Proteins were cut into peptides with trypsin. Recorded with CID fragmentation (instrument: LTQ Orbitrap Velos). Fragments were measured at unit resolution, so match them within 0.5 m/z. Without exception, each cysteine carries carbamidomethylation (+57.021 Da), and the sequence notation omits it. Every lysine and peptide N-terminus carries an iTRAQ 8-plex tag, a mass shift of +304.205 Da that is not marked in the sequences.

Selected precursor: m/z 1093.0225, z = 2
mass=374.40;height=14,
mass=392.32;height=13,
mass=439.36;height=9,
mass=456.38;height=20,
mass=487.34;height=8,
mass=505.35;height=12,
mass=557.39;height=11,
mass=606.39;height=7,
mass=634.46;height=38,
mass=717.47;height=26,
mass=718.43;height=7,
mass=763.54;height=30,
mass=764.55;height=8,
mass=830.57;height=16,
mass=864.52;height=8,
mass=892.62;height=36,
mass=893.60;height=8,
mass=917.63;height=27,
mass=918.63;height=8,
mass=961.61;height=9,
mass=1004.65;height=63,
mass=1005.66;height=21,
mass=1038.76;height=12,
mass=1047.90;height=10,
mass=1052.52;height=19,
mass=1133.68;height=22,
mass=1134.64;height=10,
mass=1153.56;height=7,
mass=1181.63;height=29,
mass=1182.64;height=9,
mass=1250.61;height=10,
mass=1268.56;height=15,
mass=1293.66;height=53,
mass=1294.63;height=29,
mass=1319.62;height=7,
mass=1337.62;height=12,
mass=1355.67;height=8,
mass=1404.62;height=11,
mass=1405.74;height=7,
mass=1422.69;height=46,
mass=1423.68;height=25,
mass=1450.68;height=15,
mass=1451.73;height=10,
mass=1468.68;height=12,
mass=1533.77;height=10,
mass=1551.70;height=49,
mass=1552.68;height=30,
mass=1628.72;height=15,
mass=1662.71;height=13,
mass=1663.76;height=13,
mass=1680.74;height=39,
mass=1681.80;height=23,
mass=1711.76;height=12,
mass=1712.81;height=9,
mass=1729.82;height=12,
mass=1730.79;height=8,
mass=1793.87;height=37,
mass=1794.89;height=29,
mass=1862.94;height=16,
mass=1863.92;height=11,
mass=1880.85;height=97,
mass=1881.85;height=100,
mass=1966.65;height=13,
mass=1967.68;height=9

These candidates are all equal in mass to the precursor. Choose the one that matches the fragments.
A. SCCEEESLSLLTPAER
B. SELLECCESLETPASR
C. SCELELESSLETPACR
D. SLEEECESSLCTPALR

D - SLEEECESSLCTPALR.

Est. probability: 0.99
Annotation:
| m/z | ion |
|---|---|
| 456.38 | y4+ |
| 557.39 | y5+ |
| 717.47 | y6+ |
| 830.57 | y7+ |
| 917.63 | y8+ |
| 1004.65 | y9+ |
| 1133.68 | y10+ |
| 1293.66 | y11+ |
| 1422.69 | y12+ |
| 1551.70 | y13+ |
| 1680.74 | y14+ |
| 1793.87 | y15+ |
| 392.32 | b1+ |
| 505.35 | b2+ |
| 634.46 | b3+ |
| 763.54 | b4+ |
| 892.62 | b5+ |
| 1052.52 | b6+ |
| 1181.63 | b7+ |
| 1268.56 | b8+ |
| 1355.67 | b9+ |
| 1468.68 | b10+ |
| 1628.72 | b11+ |
| 1729.82 | b12+ |
| 439.36 | y4-NH3+ |
| 1404.62 | y12-H2O+ |
| 1533.77 | y13-H2O+ |
| 1662.71 | y14-H2O+ |
| 487.34 | b2-H2O+ |
| 1250.61 | b8-H2O+ |
| 1337.62 | b9-H2O+ |
| 1450.68 | b10-H2O+ |
| 1711.76 | b12-H2O+ |
| 606.39 | a3+ |
| 864.52 | a5+ |
| 1153.56 | a7+ |
| 718.43 | y6+ isotope |
| 764.55 | b4+ isotope |
| 893.60 | b5+ isotope |
| 918.63 | y8+ isotope |
| 1005.66 | y9+ isotope |
| 1134.64 | y10+ isotope |
| 1182.64 | b7+ isotope |
| 1294.63 | y11+ isotope |
| 1423.68 | y12+ isotope |
| 1451.73 | b10-H2O+ isotope |
| 1552.68 | y13+ isotope |
| 1681.80 | y14+ isotope |
| 1712.81 | b12-H2O+ isotope |
| 1730.79 | b12+ isotope |
| 1794.89 | y15+ isotope |